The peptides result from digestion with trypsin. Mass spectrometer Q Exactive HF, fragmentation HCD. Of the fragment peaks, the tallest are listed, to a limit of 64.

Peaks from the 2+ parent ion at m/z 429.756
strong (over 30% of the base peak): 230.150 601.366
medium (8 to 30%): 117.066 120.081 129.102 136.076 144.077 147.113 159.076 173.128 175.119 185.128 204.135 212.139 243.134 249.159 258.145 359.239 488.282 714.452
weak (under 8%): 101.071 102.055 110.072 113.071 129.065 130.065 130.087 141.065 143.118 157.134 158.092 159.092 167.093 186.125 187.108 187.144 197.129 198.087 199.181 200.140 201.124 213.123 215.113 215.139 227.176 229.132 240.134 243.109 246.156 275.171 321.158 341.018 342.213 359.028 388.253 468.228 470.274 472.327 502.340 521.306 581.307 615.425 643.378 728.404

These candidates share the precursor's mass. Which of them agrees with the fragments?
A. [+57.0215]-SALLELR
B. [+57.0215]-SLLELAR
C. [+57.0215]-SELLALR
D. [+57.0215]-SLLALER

Final answer: B, [+57.0215]-SLLELAR.

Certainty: 90%
Matched peaks:
mz,ion
175.119,y1 +R
246.156,y2 +A
359.239,y3 +L
488.282,y4 +E
601.366,y5 +L
714.452,y6 +L
258.145,b2 +[+57.0215]-SL
158.092,y1-NH3
229.132,y2-NH3
342.213,y3-NH3
470.274,y4-H2O
240.134,b2-H2O
117.066,a1
230.150,a2
157.134,LA-CO internal
185.128,LA internal
199.181,LL-CO internal
215.139,LE-CO internal
227.176,LL internal
243.134,LE internal
102.055,imm E